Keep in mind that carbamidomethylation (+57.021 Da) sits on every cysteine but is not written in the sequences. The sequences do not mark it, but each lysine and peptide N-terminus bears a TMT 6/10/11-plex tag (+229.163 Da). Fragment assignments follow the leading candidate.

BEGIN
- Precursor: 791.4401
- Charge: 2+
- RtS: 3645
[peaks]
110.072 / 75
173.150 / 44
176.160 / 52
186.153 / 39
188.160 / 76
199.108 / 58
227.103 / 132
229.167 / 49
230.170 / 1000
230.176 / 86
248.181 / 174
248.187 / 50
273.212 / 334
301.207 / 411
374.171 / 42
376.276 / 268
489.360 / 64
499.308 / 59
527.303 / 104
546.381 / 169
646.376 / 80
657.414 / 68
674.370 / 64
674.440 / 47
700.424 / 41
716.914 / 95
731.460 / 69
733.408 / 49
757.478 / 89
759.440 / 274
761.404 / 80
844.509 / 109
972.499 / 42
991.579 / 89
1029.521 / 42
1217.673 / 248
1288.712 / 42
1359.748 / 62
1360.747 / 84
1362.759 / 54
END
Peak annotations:
- 230.170: whole tag
- 273.212: a1
- 301.207: b1
- 374.171: int. PEF
- 376.276: y1
- 489.360: y2
- 499.308: a3
- 527.303: b3
- 546.381: y3
- 646.376: a4
- 657.414: y4-NH3
- 674.370: b4
- 674.440: y4
- 733.408: a5
- 757.478: y5-CH4SO
- 759.440: precursor-CH4SO²⁺
- 761.404: b5
- 844.509: y6-CH4SO
- 972.499: b7-CH4SO
- 991.579: y7-CH4SO
- 1029.521: b8-CH4SO
- 1217.673: y9-CH4SO
Rank 1: APEFSM[Oxidation]QGLK [firm, 99%]
Modified residues: oxidation on M6
Formula: C65[13C]8H118N14[15N]2O20S
Bond coverage: 8 of 9
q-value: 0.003
Source protein: Epithelial cell adhesion molecule (EPCAM, P16422)
Position in protein: 256-265

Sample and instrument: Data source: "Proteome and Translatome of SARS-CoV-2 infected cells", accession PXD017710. This sample is of Homo sapiens origin. Conditions of this sample: run type: fraction series; material: cells; fraction: 6. Proteolysis: trypsin. Acquisition: HCD on Q Exactive HF.